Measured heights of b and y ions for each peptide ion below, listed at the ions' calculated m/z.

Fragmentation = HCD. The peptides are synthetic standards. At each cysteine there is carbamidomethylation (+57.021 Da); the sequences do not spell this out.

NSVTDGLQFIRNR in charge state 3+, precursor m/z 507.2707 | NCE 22
> 703.38,14 <y12 2+>
> 659.86,62 <y11 2+>
> 610.33,100 <y10 2+>
> 559.81,16 <y9 2+>
> 502.29,14 <y8 2+>
> 473.78,1 <y7 2+>
> 417.24,2 <y6 2+>
> 402.20,2 <b4>
> 301.15,11 <b3>
> 202.08,14 <b2>

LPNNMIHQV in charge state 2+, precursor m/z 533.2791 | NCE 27
> 952.47,9 <y8>
> 855.41,16 <y7>
> 820.41,12 <b7>
> 741.37,6 <y6>
> 683.35,3 <b6>
> 627.33,4 <y5>
> 570.27,5 <b5>
> 496.29,6 <y4>
> 476.74,100 <y8 2+>
> 474.74,19 <b8 2+>
> 439.23,2 <b4>
> 428.21,2 <y7 2+>
> 410.71,4 <b7 2+>
> 383.20,10 <y3>
> 325.19,2 <b3>
> 246.14,7 <y2>
> 211.14,5 <b2>
> 118.09,1 <y1>

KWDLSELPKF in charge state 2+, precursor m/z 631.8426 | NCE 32
> 1134.58,34 <y9>
> 969.50,7 <b8>
> 948.50,39 <y8>
> 872.45,70 <b7>
> 833.48,17 <y7>
> 759.37,37 <b6>
> 720.39,13 <y6>
> 543.29,7 <b4>
> 504.32,16 <y4>
> 430.21,11 <b3>
> 391.23,100 <y3>
> 315.18,6 <b2>
> 294.18,36 <y2>
> 166.09,21 <y1>

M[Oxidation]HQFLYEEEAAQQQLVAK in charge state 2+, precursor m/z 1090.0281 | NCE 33
> 1766.90,8 <y15>
> 1619.83,9 <y14>
> 1506.74,27 <y13>
> 1493.64,5 <b12>
> 1365.58,11 <b11>
> 1343.68,17 <y12>
> 1294.54,12 <b10>
> 1223.50,11 <b9>
> 1214.64,21 <y11>
> 1094.46,9 <b8>
> 1085.59,12 <y10>
> 1016.51,7 <y17 2+>
> 965.42,16 <b7>
> 956.55,18 <y9>
> 931.92,8 <b15 2+>
> 885.52,22 <y8>
> 875.38,10 <b14 2+>
> 836.38,22 <b6>
> 814.48,15 <y7>
> 811.35,8 <b13 2+>
> 747.32,2 <b12 2+>
> 686.42,19 <y6>
> 683.29,6 <b11 2+>
> 673.31,41 <b5>
> 647.77,9 <b10 2+>
> 612.26,7 <b9 2+>
> 560.23,49 <b4>
> 558.36,13 <y5>
> 430.30,20 <y4>
> 413.16,67 <b3>
> 317.22,22 <y3>
> 285.10,100 <b2>
> 218.15,27 <y2>
> 147.11,9 <y1>

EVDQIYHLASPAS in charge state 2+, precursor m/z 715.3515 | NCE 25
> 1201.58,9 <y11>
> 1156.56,43 <b10>
> 1086.56,2 <y10>
> 1069.53,28 <b9>
> 998.49,7 <b8>
> 958.50,5 <y9>
> 885.41,5 <b7>
> 845.42,13 <y8>
> 748.35,2 <b6>
> 682.35,5 <y7>
> 662.83,4 <b12 2+>
> 627.31,5 <b11 2+>
> 585.29,5 <b5>
> 578.79,3 <b10 2+>
> 535.27,2 <b9 2+>
> 472.20,4 <b4>
> 361.17,31 <y4>
> 344.15,2 <b3>
> 274.14,100 <y3>
> 229.12,9 <b2>
> 177.09,3 <y2>
> 106.05,4 <y1>

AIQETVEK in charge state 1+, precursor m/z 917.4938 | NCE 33
> 733.37,46 <y6>
> 642.35,12 <b6>
> 605.31,47 <y5>
> 543.28,56 <b5>
> 476.27,88 <y4>
> 442.23,48 <b4>
> 375.22,80 <y3>
> 313.19,100 <b3>
> 276.16,57 <y2>
> 185.13,33 <b2>
> 147.11,22 <y1>

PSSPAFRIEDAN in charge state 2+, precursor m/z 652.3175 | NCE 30
> 1206.57,55 <y11>
> 1171.57,12 <b11>
> 1119.54,56 <y10>
> 1100.54,12 <b10>
> 1032.51,100 <y9>
> 985.51,10 <b9>
> 935.46,17 <y8>
> 864.42,20 <y7>
> 743.38,7 <b7>
> 717.35,8 <y6>
> 586.29,12 <b11 2+>
> 560.28,12 <y10 2+>
> 550.77,16 <b10 2+>
> 516.76,33 <y9 2+>
> 493.26,4 <b9 2+>
> 319.12,4 <y3>
> 272.12,32 <b3>
> 204.10,10 <y2>
> 185.09,45 <b2>
> 133.06,39 <y1>

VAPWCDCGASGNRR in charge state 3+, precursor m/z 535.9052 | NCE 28
> 753.82,6 <y13 2+>
> 718.30,100 <y12 2+>
> 669.77,44 <y11 2+>
> 576.74,50 <y10 2+>
> 496.72,6 <y9 2+>
> 439.21,12 <y8 2+>
> 171.11,12 <b2>

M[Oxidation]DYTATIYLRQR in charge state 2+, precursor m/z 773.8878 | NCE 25
> 1372.66,3 <b11>
> 1121.64,1 <y9>
> 949.56,1 <y7>
> 735.43,1 <y5>
> 699.27,2 <b6>
> 642.86,100 <y10 2+>
> 561.32,2 <y9 2+>
> 527.18,2 <b4>
> 510.80,1 <y8 2+>
> 426.13,2 <b3>
> 303.18,2 <y2>
> 263.07,3 <b2>
> 175.12,9 <y1>

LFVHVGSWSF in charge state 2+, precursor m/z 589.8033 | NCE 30
> 1065.52,7 <y9>
> 1013.52,21 <b9>
> 926.49,22 <b8>
> 918.45,17 <y8>
> 819.38,6 <y7>
> 740.41,23 <b7>
> 682.32,3 <y6>
> 653.38,14 <b6>
> 596.36,29 <b5>
> 497.29,22 <b4>
> 463.75,6 <b8 2+>
> 439.20,2 <y3>
> 261.16,14 <b2>
> 253.12,82 <y2>
> 166.09,100 <y1>